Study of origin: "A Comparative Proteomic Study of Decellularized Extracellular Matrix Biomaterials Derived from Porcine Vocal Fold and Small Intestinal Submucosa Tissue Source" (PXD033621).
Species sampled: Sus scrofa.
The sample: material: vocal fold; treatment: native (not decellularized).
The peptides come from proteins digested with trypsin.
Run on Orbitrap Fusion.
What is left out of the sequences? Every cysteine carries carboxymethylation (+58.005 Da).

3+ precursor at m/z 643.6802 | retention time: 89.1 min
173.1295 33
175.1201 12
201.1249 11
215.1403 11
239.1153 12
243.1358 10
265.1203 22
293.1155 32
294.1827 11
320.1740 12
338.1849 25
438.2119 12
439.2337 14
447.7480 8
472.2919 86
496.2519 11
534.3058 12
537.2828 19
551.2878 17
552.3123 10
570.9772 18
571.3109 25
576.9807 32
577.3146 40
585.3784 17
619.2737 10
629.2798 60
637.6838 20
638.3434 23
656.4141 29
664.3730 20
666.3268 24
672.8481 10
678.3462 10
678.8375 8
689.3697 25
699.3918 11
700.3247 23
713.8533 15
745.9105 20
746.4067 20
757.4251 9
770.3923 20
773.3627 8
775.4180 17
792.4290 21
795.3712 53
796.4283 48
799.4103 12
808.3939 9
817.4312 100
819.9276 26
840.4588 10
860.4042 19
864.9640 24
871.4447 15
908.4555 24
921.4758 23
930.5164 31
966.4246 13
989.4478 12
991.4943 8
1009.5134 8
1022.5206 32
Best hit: SIHTLFGDKLCAIPSLR
Estimated probability: 0.99
Modified residues: only the fixed ones | Calculated mass: 1928.0190 Da | Error: -0.1 ppm | Intensity explained: 48% | Bond coverage: 12 of 16 | Precursor neutral mass: 1928.019 Da
Labelled peaks:
ion	m/z
y1	175.1201
y4	472.2919
y5	585.3784
y6	656.4141
y7	817.4312
y8	930.5164
y12++	689.3697
y13++	745.9105
y14++	796.4283
y15++	864.9640
y15+++	576.9807
b2	201.1249
b3	338.1849
b4	439.2337
b6	699.3918
b8	871.4447
b3-H2O	320.1740
b5-H2O	534.3058
a2	173.1295
parent-H2O+++	637.6838
internal TL	215.1403
internal HT	239.1153
y15+++ M+1	577.3146
y13++ M+1	746.4067